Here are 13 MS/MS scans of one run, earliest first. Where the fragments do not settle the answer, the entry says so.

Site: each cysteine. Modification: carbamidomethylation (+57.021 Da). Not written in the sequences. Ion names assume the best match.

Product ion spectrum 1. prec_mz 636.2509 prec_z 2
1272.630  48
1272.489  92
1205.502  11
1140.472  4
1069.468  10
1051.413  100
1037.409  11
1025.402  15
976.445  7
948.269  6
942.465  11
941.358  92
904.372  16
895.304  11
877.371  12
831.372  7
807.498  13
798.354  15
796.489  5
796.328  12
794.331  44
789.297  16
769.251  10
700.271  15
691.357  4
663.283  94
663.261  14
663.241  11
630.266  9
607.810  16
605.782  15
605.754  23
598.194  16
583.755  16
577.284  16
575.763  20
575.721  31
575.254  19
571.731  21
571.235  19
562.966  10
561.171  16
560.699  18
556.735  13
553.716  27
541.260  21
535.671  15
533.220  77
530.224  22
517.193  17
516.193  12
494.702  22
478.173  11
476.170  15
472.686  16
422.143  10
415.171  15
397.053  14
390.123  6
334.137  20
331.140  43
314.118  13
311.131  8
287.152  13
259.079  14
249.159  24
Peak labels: y7+ 663.283; y8+ +M 794.331; y9+ +M(+15.99) 941.358; b3+ +MAQ 331.140; b4+ +M(+15.99) 478.173; b9+ 895.304; y10-H2O+ 1051.413; b3-NH3+ 314.118
Interpretation: MAQM(+15.99)MGGGDMAR (probable)
Share of listed intensity explained: 29%
From protein: Signal recognition particle protein (srp, A0A0H3CCF4)
Order not shown by the fragments: M1-Q3, G6-D9, M10-R12

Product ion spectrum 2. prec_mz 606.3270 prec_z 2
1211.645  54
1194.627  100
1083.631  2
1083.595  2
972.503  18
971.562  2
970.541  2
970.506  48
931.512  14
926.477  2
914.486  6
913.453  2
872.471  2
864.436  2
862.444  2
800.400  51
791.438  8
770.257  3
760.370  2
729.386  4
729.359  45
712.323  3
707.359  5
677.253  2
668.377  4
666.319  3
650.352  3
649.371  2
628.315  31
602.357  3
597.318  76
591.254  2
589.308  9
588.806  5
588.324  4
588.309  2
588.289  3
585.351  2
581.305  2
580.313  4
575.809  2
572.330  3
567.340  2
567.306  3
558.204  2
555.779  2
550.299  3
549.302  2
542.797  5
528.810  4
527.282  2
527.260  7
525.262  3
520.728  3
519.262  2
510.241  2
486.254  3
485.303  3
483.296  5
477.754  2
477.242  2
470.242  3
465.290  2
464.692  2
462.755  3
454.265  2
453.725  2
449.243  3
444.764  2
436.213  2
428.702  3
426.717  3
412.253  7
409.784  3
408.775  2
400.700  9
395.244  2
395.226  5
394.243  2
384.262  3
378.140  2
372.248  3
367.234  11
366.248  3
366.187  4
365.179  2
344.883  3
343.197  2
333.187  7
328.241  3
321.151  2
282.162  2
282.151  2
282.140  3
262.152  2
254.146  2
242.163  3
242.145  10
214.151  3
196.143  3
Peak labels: y2+ +SR 262.152; y3+ +A 333.187; y4+ +H 470.242; y5+ +G 527.260; y6+ +T 628.315; y7+ +T 729.359; y7++ 365.179; y8+ +A 800.400; y8++ 400.700; y10+ +GL 970.506; y11+ +L 1083.595; b4+ 412.253; b5+ +A 483.296; b11++ 519.262; y5-NH3+ 510.241; y7-NH3+ 712.323; y10-NH3++ 477.242; b3-NH3+ 282.140; b4-H2O+ 394.243; b4-NH3+ 395.226; b5-H2O+ 465.290; b6-NH3+ 567.306; b9-NH3+ 862.444; a2+ 214.151; a4+ 384.262; precursor-H2O++ 597.318; precursor+ 1211.645; GLAT internal 343.197
Interpretation: QLGLATTGHASR (confident)
Share of listed intensity explained: 52%
From protein: Zn-dependent protease family protein (CCNA_00311, A0A0H3C495)
Order not shown by the fragments: G3-L4

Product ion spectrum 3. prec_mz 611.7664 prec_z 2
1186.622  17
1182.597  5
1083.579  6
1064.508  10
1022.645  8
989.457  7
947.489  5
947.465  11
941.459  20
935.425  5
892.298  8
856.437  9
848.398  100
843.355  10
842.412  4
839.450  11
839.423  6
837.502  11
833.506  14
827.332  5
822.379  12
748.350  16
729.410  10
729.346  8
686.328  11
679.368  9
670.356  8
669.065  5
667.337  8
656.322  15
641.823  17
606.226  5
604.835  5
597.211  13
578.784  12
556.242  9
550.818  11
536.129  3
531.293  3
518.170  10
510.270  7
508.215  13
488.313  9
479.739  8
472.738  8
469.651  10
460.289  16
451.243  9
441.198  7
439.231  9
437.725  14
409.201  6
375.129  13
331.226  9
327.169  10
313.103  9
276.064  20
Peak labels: y8+ 848.398; y9+ +V 947.465; b2+ +CD 276.064; b3+ +V 375.129; b8+ 892.298; y7-H2O+ 729.346
Interpretation: CDVTADDDLAK (probable)
Share of listed intensity explained: 25%
From protein: D-xylose 1-dehydrogenase (CCNA_00092, A0A0H3C5X9)
Order not shown by the fragments: C1-D2, T4-D8, L9-K11

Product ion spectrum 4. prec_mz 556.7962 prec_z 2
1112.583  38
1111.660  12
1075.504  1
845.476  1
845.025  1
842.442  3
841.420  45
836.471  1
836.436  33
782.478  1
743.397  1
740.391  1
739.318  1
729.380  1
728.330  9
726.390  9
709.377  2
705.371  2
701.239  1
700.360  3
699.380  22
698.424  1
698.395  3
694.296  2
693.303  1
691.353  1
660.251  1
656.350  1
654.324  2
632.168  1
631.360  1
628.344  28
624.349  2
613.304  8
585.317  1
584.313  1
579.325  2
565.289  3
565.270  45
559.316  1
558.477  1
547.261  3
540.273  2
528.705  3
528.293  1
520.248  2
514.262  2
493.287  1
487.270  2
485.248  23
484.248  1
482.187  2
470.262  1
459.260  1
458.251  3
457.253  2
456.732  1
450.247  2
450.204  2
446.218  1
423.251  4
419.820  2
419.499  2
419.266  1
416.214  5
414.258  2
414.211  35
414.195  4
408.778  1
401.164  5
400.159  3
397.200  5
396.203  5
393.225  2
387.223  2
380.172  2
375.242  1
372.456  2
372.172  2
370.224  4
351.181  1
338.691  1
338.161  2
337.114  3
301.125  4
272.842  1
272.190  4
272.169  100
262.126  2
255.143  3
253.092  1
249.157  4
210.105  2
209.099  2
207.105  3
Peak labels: y2+ +PR 272.169; y6+ 628.344; y7+ +A 699.380; y8+ +H 836.436; b3+ +LYH 414.211; b4+ +A 485.248; b6+ +AG 613.304; b7+ +L 726.390; b8+ +D 841.420; y2-NH3+ 255.143; y5-NH3+ 540.273; b3-H2O+ 396.203; a2+ 249.157; a4+ 457.253; a7+ 698.395; precursor+ 1112.583
Interpretation: LYHAAGLDPR (confident)
Share of listed intensity explained: 62%
From protein: Bifunctional protein PutA (putA, A0A0H3C5Q1)
Order not shown by the fragments: L1-Y2, A5-G6, P9-R10

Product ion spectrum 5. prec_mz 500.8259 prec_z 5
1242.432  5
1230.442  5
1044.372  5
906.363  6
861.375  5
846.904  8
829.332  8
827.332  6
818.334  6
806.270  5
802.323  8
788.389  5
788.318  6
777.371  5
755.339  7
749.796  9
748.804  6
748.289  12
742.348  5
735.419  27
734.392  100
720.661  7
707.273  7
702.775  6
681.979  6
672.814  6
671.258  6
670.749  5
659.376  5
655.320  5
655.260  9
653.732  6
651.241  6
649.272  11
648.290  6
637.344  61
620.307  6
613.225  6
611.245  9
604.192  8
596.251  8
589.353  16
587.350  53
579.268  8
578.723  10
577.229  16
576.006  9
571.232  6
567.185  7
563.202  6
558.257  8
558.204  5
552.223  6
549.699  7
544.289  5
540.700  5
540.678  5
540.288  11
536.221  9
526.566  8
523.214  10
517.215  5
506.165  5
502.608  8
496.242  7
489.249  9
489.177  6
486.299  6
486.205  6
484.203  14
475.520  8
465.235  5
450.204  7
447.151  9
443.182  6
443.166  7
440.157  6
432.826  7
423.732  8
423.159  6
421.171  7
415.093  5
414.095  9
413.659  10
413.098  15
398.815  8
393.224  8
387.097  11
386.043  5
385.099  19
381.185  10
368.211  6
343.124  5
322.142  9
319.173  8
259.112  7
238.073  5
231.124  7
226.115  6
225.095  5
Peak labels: y3+ +FAR 393.224; y4+ +F 540.288; y5+ +P 637.344; y5++ 319.173; y6+ +P 734.392; y11++ 672.814; y5-NH3+ 620.307; DHK internal 381.185; PPFF internal 489.249
Interpretation: (+42.01)-ASAADTHDHAHDDDHKPPFFAR (possible)

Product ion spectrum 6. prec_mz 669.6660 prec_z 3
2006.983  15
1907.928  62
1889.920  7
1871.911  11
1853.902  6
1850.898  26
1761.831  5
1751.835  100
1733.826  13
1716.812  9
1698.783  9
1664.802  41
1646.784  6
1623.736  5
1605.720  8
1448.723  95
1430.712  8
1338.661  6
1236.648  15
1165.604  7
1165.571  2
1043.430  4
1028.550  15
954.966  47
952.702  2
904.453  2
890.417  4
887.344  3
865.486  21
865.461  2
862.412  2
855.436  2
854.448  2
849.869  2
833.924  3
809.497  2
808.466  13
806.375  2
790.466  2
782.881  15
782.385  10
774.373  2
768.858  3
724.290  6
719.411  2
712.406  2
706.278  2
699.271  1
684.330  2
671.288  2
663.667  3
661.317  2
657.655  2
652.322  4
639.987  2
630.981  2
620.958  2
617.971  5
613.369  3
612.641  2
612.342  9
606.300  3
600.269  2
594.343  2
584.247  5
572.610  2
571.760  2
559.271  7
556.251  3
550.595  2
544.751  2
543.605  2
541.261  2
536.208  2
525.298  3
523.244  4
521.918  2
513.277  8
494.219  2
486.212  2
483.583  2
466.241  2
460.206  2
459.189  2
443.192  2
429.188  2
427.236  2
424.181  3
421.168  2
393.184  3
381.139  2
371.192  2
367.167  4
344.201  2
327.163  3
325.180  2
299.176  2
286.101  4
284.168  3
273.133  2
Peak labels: y2+ +HK 284.168; y5+ +SAA 513.277; y6+ +V 612.342; y8+ +PV 808.466; y9+ +G 865.486; y10+ +Y 1028.550; y11+ +H 1165.604; y12+ +A 1236.648; y14+ +PD 1448.723; y15++ +D 782.385; y16+ +T 1664.802; y17+ +S 1751.835; y18+ +V 1850.898; y19+ +G 1907.928; b6+ 559.271; b11++ 571.760; b12++ +G 600.269; b18++ 862.412; y14-H2O+ 1430.712; y16-H2O+ 1646.784; y17-H2O+ 1733.826; y19-H2O+ 1889.920; b6-H2O+ 541.261; precursor-H2O+++ 663.667; precursor+ 2006.983; AHYG internal 429.188; PDAHY internal 584.247; y15++ M+1 782.881
Interpretation: VGVSTDPDAHYGPVVSAAHK (confident)
Share of listed intensity explained: 67%
From protein: methylmalonate-semialdehyde dehydrogenase (CoA acylating) (iolA, A0A0H3C960)
Order not shown by the fragments: P7-D8, P13-V14, S16-A18, H19-K20

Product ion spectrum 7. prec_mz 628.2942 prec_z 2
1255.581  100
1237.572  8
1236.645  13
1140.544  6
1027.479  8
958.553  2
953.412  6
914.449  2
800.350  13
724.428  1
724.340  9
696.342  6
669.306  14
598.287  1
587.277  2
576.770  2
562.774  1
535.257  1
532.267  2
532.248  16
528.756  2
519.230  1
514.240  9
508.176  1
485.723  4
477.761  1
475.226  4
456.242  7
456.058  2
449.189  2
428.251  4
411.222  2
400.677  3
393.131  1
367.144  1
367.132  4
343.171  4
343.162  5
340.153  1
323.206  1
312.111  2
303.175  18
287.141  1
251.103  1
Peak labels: y2+ +QR 303.175; y4+ +GD 475.226; y5+ +G 532.248; y6+ +H 669.306; y7+ +M 800.350; y7++ 400.677; y9++ +GL 485.723; y10+ +G 1027.479; y10++ 514.240; y11+ +L 1140.544; b4+ 343.162; b5+ +L 456.242; b6+ +M 587.277; b7+ +H 724.340; b10+ +GGD 953.412; a5+ 428.251; precursor+ 1255.581; HGGD internal 367.132
Interpretation: DLGGLMHGGDQR (confident)
Share of listed intensity explained: 79%
From protein: Peptidase, M16 family (CCNA_02721, A0A0H3CCX1)
Order not shown by the fragments: G9-D10, Q11-R12

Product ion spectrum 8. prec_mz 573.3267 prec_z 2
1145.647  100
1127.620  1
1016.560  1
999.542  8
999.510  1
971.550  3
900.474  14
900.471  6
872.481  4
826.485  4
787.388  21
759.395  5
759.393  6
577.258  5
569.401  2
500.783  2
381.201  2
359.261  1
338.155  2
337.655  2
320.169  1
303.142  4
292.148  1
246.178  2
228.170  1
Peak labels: y2+ +VK 246.178; y3+ +L 359.261; y5+ +PL 569.401; y7+ +PC 826.485; b2+ +YR 320.169; b4+ +PC 577.258; b5++ +P 337.655; b6+ +L 787.388; b7+ +L 900.474; b8+ +V 999.542; y2-H2O+ 228.170; b2-NH3+ 303.142; a6+ 759.395; a7+ 872.481; a8+ 971.550; precursor+ 1145.647
Interpretation: YRPCPLLVK (confident)
Share of listed intensity explained: 89%
From protein: 3-hydroxybutyryl-CoA dehydrogenase (CCNA_00752, A0A0H3C7Q1)
Order not shown by the fragments: Y1-R2, P3-C4

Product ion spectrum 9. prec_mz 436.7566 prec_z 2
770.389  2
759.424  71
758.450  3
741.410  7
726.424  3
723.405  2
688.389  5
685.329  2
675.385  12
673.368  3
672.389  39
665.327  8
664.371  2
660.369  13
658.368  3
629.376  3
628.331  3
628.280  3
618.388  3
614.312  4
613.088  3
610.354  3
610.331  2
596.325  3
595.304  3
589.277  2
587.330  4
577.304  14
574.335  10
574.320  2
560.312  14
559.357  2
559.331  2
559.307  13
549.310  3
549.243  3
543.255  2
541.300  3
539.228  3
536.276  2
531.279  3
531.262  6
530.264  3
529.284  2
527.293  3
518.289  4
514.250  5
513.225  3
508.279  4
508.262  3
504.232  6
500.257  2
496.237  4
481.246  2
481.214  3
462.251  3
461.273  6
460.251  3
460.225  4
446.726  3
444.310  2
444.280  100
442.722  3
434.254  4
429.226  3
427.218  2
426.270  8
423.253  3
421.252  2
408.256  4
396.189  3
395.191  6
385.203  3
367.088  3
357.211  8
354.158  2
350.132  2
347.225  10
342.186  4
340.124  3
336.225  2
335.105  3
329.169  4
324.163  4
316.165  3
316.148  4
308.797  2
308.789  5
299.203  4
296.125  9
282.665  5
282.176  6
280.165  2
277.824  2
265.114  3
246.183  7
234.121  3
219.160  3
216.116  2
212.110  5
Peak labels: y2+ +VK 246.183; y3+ +T 347.225; y4+ +P 444.280; y5+ +D 559.307; y6+ +I 672.389; y7+ +S 759.424; b4+ 429.226; y4-H2O+ 426.270; y5-H2O+ 541.300; y7-H2O+ 741.410; b5-H2O+ 508.279; SID internal 316.148; IDPT internal 427.218
Interpretation: LSIDPTVK (confident)
Share of listed intensity explained: 45%
From protein: Organic solvent resistance transport system Ttg2C protein (CCNA_03808, A0A0H3CE51)
Order not shown by the fragments: V7-K8

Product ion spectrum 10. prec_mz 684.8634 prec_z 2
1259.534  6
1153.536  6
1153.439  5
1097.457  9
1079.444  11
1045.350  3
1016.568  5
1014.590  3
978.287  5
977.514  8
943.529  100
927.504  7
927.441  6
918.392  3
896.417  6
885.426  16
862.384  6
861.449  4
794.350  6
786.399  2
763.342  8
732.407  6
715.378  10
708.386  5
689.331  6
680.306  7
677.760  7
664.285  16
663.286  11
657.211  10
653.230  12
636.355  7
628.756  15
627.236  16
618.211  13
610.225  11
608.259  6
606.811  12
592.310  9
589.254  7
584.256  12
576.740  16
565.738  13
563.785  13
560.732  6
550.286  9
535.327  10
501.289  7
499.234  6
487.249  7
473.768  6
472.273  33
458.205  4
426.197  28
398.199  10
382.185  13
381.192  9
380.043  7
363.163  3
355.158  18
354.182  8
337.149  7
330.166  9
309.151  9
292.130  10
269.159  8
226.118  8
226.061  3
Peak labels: y6+ 636.355; y9+ +PPL 943.529; y9++ 472.273; y10+ +A 1014.590; b3+ +GPA 226.118; b4+ +E 355.158; b5+ +A 426.197; b10+ 861.449; y7-NH3+ 732.407; b4-H2O+ 337.149; b8-H2O+ 715.378; b9-H2O+ 786.399; PPLAGV internal 535.327
Interpretation: GPAEAPPLAGVAYR (probable)
Share of listed intensity explained: 34%
From protein: Xanthine and CO dehydrogenases maturation factor, XdhC/CoxF family (CCNA_03692, A0A0H3CE19)
Order not shown by the fragments: G1-A3, P6-L8, A9-G10, V11-R14

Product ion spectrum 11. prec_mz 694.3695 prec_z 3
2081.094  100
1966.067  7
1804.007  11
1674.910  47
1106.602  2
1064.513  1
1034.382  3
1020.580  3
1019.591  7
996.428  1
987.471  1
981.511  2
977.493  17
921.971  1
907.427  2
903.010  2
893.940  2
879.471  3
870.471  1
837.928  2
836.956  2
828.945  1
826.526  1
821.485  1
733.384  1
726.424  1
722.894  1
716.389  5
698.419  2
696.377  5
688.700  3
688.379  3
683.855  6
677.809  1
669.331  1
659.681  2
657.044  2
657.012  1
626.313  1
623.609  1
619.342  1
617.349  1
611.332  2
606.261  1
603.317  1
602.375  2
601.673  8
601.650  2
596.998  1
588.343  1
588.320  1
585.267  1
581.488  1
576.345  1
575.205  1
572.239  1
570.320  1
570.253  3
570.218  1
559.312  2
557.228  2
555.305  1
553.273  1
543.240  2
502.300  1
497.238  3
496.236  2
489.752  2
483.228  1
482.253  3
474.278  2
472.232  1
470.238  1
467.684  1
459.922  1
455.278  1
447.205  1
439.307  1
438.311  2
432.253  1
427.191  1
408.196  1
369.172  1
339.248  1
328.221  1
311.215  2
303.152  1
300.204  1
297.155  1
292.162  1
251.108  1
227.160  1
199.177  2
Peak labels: y4+ 496.236; y9+ 977.493; y15+ 1674.910; y16+++ +K 601.673; y17+ +Y 1966.067; b6+ 716.389; b7+ +Y 879.471; b15++ 836.956; y15-H2O++ 828.945; precursor-H2O+++ 688.379; precursor-NH3+++ 688.700; precursor+ 2081.094; YKPI internal 502.300; PIVYPK internal 698.419
Interpretation: DYKPIVYPKPDGVISFDK (probable)
Share of listed intensity explained: 59%
From protein: Electron transfer flavoprotein-ubiquinone oxidoreductase (fzeA, A0A0H3C7Z9)
Order not shown by the fragments: P4-V6, P8-K9, P10-I14, F16-K18

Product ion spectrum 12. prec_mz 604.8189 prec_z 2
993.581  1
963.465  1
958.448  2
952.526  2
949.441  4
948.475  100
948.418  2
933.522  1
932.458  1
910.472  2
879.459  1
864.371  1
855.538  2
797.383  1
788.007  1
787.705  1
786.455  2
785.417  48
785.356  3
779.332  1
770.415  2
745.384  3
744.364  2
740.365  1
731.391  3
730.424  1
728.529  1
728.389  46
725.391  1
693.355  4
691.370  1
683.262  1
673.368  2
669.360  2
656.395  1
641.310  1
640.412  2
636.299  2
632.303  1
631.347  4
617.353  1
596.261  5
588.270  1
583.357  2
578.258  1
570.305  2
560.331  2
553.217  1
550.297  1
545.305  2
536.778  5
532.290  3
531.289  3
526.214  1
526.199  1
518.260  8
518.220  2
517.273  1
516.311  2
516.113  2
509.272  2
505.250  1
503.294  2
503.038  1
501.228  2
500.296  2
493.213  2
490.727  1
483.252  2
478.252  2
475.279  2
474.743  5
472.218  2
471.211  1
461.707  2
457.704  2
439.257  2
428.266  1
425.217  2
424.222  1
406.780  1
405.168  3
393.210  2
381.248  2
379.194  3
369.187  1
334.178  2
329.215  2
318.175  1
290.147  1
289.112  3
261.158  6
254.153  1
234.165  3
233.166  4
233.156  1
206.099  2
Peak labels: y2+ +DR 290.147; y3+ +D 405.168; y4+ +L 518.260; y5+ +L 631.347; y6+ +P 728.389; y7+ +G 785.417; y7++ 393.210; y8+ +Y 948.475; y8++ 474.743; y9++ +I 531.289; b2+ +FI 261.158; b3+ +Y 424.222; b6+ +GPL 691.370; y4-NH3+ 501.228; b6-H2O+ 673.368; b7-H2O+ 786.455; a2+ 233.166; IYG internal 334.178; GPLL internal 381.248
Interpretation: FIYGPLLDDR (confident)
Share of listed intensity explained: 63%
From protein: 2-polyprenylphenol 6-hydroxylase accessory protein ubiB (CCNA_03421, A0A0H3CD82)
Order not shown by the fragments: D9-R10

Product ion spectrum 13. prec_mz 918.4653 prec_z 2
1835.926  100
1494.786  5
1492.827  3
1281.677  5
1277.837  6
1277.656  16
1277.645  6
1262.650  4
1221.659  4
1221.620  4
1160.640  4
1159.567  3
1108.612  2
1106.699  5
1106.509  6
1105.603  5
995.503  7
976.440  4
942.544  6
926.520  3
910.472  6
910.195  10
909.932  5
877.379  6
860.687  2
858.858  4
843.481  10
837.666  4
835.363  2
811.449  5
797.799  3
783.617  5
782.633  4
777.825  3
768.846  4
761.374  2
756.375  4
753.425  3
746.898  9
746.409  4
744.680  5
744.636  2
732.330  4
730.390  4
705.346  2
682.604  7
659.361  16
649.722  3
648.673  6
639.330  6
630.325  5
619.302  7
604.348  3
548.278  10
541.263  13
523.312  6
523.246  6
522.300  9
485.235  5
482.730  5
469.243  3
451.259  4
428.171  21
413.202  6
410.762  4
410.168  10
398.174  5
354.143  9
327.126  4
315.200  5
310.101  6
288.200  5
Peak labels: y2+ +LR 288.200; y3+ +Y 451.259; y4+ +A 522.300; y5+ +H 659.361; y6+ +A 730.390; y7+ +L 843.481; y8+ +V 942.544; y9+ +Y 1105.603; y11+ +GD 1277.656; y11++ 639.330; y13++ +TI 746.409; b10+ 1106.509; y11-H2O++ 630.325; b3-H2O+ 327.126; b4-H2O+ 428.171; b5-H2O+ 541.263; b9-NH3+ 976.440; b11-H2O+ 1159.567; precursor-NH3++ 909.932
Interpretation: DTQTIGDYVLAHAYLR (confident)
Share of listed intensity explained: 29%
From protein: AMP nucleosidase (amn, A0A0H3C461)
Order not shown by the fragments: D1-Q3, T4-I5, G6-D7, L15-R16

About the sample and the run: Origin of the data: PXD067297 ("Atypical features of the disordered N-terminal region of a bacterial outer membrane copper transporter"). Derived from Caulobacter vibrioides NA1000. Recorded for this sample: strain: NA1000; medium: PYE. The proteins underwent trypsin digestion. Instrument: timsTOF Pro.